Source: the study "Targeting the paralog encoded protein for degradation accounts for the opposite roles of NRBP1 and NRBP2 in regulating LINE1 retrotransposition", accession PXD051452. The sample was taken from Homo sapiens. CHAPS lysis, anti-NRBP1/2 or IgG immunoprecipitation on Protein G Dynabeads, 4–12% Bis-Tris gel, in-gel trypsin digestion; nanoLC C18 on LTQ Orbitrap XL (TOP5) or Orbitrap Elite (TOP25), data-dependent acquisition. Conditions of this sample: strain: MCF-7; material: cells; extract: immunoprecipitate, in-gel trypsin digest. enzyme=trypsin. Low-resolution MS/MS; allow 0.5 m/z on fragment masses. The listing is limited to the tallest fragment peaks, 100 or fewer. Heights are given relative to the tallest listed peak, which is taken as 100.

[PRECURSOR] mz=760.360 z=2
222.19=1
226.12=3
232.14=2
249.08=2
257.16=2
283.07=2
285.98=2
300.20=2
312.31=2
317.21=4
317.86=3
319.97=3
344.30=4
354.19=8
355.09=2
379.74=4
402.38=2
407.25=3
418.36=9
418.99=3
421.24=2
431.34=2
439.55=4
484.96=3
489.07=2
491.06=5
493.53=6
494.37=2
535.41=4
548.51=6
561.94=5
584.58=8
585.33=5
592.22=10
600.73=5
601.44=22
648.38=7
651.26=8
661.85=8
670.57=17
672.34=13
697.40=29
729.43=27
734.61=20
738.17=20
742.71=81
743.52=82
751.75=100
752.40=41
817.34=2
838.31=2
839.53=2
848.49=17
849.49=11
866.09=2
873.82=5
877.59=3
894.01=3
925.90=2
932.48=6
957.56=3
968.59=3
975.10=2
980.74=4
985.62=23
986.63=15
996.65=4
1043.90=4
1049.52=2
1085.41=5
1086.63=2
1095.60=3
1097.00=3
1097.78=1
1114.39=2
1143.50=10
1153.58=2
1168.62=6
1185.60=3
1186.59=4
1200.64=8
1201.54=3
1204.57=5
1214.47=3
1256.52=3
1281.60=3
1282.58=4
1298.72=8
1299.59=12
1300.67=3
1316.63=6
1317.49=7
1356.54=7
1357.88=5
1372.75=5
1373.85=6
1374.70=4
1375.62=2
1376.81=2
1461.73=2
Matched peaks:
317.21  y3 +LGK
418.36  y4 +T
848.49  y8
985.62  y9 +H
1200.64  y11 +SQ
407.25  b3 +W(diox)TS
535.41  b4 +Q
672.34  b5 +H
1316.63  b11
300.20  y3-NH3
968.59  y9-NH3
1095.60  y10-H2O
1085.41  b9-NH3
1185.60  b10-H2O
1186.59  b10-NH3
1298.72  b11-H2O
1299.59  b11-NH3
1356.54  b12-NH3
751.75  p-H2O 2+
849.49  y8 iso1
986.63  y9 iso1
1201.54  y11 iso1
1300.67  b11-NH3 iso1
Matches:
  W(diox)TSQHSNTQTLGK | very likely, 90%
Molecular formula: C63H98N20O24; Calculated monoisotopic mass: 1518.7063 Da; Matched intensity: 31%; Backbone bonds with an ion: 7 of 12; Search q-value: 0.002; Protein: La-related protein 1 (LARP1, Q6PKG0); Residues: 1084-1096; Organism: Homo sapiens; Stretches of unproven order: W1-T2, S6-Q9, G12-K13